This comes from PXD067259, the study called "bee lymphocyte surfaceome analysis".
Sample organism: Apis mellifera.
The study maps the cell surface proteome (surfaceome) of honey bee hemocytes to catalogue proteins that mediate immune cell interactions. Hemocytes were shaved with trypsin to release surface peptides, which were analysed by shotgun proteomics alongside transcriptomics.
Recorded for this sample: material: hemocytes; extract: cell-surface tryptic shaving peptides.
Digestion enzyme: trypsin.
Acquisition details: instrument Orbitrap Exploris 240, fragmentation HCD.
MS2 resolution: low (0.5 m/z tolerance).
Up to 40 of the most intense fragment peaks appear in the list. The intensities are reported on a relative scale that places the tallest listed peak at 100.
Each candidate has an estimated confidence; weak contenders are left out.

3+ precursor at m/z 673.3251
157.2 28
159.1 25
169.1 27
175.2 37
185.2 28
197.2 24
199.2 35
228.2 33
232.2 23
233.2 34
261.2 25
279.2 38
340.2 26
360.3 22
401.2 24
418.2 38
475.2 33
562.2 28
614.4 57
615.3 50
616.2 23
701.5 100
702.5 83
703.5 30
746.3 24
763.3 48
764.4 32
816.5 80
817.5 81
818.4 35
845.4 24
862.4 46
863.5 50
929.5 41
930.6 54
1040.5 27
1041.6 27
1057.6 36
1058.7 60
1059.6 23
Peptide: SPFDDSNVVQIDSPVWGR
ID confidence: firm, 99%
Molecular formula: C89H132N24O30 | Calculated monoisotopic mass: 2016.9541 Da | Precursor mass error: -0.3 ppm | Share of listed intensity explained: 46% | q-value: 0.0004 | Source protein: Hexamerin 70b (Hex70b, Q6J4Q1) | Position in protein: 621-638 | Taxon: Apis mellifera | Termini: one end was not made by the enzyme | Stretches of unproven order: S1-P2, F3-D5, S6-N7, P14-V15
Fragment ions: 701.5 -> y6+, 816.5 -> y7+, 614.4 -> y5+, 763.3 -> b7+, 862.4 -> b8+, 929.5 -> y8+, 418.2 -> y3+, 175.2 -> y1+, 1057.6 -> y9+, 562.2 -> b5+, 185.2 -> b2+, 157.2 -> a2+ or y1-H2O+, 1040.5 -> y9-NH3+, 159.1 -> W immonium, 746.3 -> b7-NH3+, 845.4 -> b8-NH3+, 401.2 -> y3-NH3+, 232.2 -> y2+